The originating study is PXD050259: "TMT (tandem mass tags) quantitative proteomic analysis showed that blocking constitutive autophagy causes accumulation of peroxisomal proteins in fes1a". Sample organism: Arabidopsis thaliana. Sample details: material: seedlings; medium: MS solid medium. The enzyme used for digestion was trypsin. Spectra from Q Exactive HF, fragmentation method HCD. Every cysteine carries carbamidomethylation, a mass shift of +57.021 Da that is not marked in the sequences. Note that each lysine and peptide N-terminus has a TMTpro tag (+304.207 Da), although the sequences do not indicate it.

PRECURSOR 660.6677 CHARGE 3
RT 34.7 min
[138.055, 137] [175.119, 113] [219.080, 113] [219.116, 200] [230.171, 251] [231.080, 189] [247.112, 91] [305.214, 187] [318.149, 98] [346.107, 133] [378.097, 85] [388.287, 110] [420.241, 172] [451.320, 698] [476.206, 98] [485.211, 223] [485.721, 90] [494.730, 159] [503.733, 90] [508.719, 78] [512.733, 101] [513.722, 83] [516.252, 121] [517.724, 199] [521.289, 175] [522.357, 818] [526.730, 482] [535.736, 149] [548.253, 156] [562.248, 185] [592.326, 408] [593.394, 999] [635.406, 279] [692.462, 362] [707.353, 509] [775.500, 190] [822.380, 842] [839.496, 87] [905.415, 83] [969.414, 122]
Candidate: DTADDM[Oxidation]TAM[Oxidation]VAAK
Match probability: 0.99
Not ruled out: none in contention
Modified residues: oxidation on M6 and oxidation on M9; Formula: C69[13C]14H140N16[15N]4O30S2; Calculated mass: 1978.9837 Da; Error: -1.2 ppm; Explained intensity: 65%; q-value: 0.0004; Measured neutral mass: 1978.981 Da; Order taken from the database: T7-A8
Annotation: 451.320 [y_1], 522.357 [y_2], 593.394 [y_3], 692.462 [y_4], 839.496 [y_5], 420.241 [b_1], 521.289 [b_2], 592.326 [b_3], 707.353 [b_4], 822.380 [b_5], 969.414 [b_6], 775.500 [y_5-CH4SO], 905.415 [b_6-CH4SO], 219.080 [internal-AM[Oxidation]], 219.116 [internal-M[Oxidation]V-CO], 247.112 [internal-M[Oxidation]V], 318.149 [internal-AM[Oxidation]V], 378.097 [internal-DDM[Oxidation]], 305.214 [whole tag]